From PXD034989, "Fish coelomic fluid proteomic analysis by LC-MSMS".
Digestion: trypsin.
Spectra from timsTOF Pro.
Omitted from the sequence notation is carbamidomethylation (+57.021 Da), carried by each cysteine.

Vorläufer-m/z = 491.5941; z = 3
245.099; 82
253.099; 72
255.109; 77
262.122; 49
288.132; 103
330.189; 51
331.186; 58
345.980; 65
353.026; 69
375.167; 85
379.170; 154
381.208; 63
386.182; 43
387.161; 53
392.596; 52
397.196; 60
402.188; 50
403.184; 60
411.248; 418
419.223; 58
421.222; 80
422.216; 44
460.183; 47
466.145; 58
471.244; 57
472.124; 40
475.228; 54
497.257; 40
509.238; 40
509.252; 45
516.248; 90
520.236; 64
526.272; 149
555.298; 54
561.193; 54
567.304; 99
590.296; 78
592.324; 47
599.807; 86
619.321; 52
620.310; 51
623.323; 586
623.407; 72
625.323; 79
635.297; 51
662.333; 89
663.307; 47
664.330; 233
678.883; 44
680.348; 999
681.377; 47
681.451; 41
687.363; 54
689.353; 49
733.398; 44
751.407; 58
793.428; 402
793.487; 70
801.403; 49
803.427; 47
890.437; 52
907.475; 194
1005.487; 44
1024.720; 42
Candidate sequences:
- FLGTFNIGPDHVR (confident, 99%)
Monoisotopic mass: 1471.7572 Da | Mass error: +2.2 ppm | Share of listed intensity explained: 47% | From protein: VWFA domain-containing protein (A0A8C9XHF1) | Location: 649-661 | Measured neutral mass: 1471.760 Da | Stretches of unproven order: F1-T4, H11-R13
Peaks accounted for: y3 = 411.248, b4 = 419.223, y4-NH3 = 509.252, y4 = 526.272, y5 = 623.323, b6-H2O = 662.333, b6-NH3 = 663.307, b6 = 680.348, b7 = 793.428, y8-NH3 = 890.437, y8 = 907.475